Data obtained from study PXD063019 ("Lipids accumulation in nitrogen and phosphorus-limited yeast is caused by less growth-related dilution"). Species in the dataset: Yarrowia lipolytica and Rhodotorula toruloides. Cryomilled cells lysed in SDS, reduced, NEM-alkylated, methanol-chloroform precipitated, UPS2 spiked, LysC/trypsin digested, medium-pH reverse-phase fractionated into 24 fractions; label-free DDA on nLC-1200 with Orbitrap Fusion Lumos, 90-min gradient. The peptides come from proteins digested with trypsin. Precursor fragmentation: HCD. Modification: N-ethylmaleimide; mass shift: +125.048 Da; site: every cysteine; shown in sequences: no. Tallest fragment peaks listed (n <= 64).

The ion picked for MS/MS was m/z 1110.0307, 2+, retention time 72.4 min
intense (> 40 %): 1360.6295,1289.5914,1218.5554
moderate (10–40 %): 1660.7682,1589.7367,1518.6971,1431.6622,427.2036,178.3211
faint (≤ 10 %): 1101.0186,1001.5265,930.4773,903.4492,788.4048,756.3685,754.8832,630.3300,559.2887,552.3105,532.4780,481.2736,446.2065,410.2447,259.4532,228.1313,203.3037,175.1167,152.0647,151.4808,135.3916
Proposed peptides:
1) MSVQLAASAAAPSMFSLEHDR - 0.99
Formula: C94H151N27O31S2
Monoisotopic mass: 2218.0511 Da
Mass error: -1.9 ppm
Backbone bonds with an ion: 11 of 20
Measured neutral mass: 2218.047 Da
Order taken from the database: M1-Q4, P12-F15, S16-E18, H19-D20
Peak identities:
* 175.1167 = y1
* 427.2036 = y3
* 446.2065 = b4
* 559.2887 = b5
* 630.3300 = b6
* 756.3685 = y6
* 788.4048 = b8
* 930.4773 = b10
* 1101.0186 = precursor-H2O^2
* 1218.5554 = y10
* 1289.5914 = y11
* 1360.6295 = y12
* 1431.6622 = y13
* 1518.6971 = y14
* 1589.7367 = y15
* 1660.7682 = y16